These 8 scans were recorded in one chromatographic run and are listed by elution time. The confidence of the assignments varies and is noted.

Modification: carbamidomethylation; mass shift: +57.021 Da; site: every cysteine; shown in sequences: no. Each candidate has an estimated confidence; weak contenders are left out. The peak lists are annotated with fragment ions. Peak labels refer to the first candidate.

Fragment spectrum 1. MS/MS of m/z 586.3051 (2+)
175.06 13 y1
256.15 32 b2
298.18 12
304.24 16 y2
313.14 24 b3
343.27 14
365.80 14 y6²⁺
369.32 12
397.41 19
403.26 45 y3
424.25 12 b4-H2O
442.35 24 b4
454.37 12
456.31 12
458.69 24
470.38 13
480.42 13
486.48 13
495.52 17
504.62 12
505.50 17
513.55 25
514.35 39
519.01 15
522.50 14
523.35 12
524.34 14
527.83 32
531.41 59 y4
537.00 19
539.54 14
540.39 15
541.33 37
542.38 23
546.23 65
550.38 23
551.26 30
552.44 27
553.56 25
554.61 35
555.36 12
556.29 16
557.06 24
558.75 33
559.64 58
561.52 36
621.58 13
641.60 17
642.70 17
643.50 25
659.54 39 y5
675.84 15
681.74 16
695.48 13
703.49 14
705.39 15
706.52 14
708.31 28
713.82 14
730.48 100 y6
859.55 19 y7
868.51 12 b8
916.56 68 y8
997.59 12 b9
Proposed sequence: [Formyl]-VQGEAQKVER - 85%; else something unlisted - 15%

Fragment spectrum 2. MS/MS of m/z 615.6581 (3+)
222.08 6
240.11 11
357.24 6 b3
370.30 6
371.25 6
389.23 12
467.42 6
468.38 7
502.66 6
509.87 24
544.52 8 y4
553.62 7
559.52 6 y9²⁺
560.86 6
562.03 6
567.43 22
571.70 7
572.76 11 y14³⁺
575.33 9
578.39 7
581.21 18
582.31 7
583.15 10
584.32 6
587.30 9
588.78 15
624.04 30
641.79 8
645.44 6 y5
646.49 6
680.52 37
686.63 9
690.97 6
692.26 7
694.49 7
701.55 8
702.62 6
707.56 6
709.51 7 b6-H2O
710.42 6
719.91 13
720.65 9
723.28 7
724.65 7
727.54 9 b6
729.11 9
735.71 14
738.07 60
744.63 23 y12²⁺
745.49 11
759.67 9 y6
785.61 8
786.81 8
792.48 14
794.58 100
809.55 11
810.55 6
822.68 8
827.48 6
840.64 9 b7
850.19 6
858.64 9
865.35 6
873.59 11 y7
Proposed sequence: EKVPCILMNNTQQLR via the M+1 peak - 95%

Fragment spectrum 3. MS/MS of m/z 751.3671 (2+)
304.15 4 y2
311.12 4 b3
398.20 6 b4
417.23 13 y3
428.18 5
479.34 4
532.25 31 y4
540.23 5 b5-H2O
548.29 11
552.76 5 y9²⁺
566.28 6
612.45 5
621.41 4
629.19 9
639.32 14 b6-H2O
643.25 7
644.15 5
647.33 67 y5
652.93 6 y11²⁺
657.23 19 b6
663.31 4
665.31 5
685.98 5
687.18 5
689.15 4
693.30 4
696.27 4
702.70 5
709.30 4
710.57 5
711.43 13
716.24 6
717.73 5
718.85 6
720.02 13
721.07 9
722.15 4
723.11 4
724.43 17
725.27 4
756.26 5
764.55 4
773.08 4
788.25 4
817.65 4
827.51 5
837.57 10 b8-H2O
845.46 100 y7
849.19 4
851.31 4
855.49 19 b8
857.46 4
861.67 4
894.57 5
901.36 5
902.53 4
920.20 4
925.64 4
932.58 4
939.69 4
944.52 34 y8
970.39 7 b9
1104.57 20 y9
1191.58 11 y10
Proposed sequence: S[Dehydrated]QLSCVVVDDIER - 85%; else something unlisted - 15%

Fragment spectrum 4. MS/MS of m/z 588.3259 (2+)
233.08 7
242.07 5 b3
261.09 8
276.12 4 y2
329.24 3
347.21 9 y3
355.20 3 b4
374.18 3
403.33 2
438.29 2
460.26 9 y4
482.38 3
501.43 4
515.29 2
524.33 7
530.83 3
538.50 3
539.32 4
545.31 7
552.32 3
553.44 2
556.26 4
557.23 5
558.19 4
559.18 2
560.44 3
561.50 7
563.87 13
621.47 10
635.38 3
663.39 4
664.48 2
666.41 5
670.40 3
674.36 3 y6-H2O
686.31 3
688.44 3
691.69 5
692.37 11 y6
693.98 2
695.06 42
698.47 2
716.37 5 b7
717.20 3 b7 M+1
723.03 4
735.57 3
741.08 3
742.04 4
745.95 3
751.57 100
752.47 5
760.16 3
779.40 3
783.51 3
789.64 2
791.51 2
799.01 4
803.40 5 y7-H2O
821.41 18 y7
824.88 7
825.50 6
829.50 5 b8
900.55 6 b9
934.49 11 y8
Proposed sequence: GAILT[Formyl]TMLATR - 85%; else something unlisted - 15%

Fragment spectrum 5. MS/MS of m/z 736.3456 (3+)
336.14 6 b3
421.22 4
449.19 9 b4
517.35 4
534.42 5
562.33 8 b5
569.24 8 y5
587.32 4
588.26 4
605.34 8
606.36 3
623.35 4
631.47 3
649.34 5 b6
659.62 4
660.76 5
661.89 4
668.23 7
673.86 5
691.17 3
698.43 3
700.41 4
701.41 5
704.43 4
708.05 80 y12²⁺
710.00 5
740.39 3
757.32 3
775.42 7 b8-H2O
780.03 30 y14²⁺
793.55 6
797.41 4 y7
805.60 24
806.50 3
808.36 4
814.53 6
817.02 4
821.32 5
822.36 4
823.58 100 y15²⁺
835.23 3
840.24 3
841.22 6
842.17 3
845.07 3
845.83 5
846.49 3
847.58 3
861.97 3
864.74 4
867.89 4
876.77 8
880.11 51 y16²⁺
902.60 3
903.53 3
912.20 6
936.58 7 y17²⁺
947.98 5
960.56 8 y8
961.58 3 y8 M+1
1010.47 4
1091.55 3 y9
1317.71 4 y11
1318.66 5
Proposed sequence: GMFLISSGPPEMYEVHAAS[Formyl]R - 80%; else something unlisted - 20%

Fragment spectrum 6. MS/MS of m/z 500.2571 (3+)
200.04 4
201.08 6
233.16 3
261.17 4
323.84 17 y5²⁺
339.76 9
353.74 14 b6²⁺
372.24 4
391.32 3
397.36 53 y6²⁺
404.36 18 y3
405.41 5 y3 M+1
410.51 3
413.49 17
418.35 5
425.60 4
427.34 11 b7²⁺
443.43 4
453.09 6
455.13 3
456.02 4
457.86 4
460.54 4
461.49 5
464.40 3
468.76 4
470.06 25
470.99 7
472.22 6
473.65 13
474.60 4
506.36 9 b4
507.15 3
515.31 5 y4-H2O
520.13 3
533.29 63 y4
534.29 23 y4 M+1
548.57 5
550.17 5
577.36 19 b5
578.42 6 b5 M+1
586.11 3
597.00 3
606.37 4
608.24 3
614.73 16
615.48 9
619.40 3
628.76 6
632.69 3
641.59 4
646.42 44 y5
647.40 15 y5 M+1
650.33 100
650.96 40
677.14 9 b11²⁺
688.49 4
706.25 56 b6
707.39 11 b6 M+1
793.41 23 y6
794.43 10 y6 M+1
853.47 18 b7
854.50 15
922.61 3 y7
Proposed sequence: DKYVAEFLEWAK - 99%

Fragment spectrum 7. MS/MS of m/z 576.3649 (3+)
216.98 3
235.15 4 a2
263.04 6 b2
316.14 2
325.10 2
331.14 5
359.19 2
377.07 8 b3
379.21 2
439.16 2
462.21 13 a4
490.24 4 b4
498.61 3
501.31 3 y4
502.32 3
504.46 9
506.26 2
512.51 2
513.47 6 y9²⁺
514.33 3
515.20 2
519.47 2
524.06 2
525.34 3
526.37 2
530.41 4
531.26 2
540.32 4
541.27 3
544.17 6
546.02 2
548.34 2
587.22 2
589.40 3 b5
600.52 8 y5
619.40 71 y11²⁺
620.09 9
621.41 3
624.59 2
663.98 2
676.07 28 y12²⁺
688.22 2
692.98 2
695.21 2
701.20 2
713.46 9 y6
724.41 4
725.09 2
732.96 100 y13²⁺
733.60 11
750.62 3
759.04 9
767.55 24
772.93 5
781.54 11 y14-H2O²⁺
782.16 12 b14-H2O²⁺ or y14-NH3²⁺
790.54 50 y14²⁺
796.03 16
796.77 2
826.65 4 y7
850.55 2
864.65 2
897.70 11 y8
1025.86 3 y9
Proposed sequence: FS[Formyl]NLVLQALLVLLKK - 75%; else [Formyl]-FSNLVLQALLVLLKK - 15%

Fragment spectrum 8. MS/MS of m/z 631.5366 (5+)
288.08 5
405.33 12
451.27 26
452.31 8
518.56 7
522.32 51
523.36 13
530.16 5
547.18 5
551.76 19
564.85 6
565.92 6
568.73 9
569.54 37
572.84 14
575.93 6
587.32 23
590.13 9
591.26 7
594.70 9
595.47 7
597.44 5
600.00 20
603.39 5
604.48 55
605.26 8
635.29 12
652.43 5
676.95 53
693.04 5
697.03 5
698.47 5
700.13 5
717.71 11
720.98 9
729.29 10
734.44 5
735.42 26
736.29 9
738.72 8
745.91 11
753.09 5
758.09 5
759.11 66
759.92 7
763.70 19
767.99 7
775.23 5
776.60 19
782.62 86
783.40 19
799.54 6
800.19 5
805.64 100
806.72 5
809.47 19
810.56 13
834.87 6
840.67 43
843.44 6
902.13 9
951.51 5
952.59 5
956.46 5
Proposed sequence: no reliable match

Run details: The study's record names Mus musculus and Rattus norvegicus. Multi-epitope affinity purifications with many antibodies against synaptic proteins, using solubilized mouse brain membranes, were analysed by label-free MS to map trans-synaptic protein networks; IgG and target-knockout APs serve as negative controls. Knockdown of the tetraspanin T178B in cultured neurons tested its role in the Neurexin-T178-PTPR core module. Sample conditions: material: brain membrane fraction; genotype: NRX3 knockout; treatment: affinity purification with anti-NRX3; method: Orbitrap Elite, CID top10. The peptides come from proteins digested with trypsin. These are CID spectra. MS2 resolution: low (0.5 m/z tolerance).